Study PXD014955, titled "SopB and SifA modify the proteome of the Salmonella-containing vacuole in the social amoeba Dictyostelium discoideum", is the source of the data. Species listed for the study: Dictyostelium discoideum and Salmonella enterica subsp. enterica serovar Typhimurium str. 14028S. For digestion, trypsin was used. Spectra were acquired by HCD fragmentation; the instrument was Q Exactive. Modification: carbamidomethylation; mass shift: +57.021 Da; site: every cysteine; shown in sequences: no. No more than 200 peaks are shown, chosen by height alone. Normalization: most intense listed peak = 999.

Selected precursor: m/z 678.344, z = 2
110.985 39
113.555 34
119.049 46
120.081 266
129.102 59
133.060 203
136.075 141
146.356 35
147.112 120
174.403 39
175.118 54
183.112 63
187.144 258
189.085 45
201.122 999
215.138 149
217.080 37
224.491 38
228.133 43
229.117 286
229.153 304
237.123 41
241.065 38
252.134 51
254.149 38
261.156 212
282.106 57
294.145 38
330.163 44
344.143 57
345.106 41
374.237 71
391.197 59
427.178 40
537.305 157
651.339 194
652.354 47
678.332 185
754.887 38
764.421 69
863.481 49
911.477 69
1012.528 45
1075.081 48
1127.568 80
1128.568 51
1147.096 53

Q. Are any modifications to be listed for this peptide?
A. No modification to report.

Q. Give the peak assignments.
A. y1 +K = 147.11, y2 +N = 261.16, y3 +I = 374.24, y4 +Y = 537.31, y5 +N = 651.34, y6 +I = 764.42, y7 +F = 911.48, y8 +T = 1012.53, y9 +D = 1127.57, b2 +DL = 229.12, b3 +D = 344.14, y1-18 = 129.10, b4-18 = 427.18, a2 = 201.12, int(DT-28) = 189.09, int(DT) = 217.08, int(IN) = 228.13, int(LDT) = 330.16, int(INY) = 391.20, imm F = 120.08, imm Y = 136.08, y9 13C = 1128.57

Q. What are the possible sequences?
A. DLDTFINYINK
P(correct): 99%
Alternative assignments: -

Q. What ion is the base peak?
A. The peak at m/z 201.122 is assigned to a2, which represents the first 2 residues (DL), charge 1+, minus CO.

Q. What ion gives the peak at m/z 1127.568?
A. m/z 1127.568 is due to y9, that is, the last 9 residues (DTFINYINK), charge 1+.

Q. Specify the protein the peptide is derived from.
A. Protein disulfide-isomerase 1 (pdi1, Q86IA3, Dictyostelium discoideum), residues 240 to 250.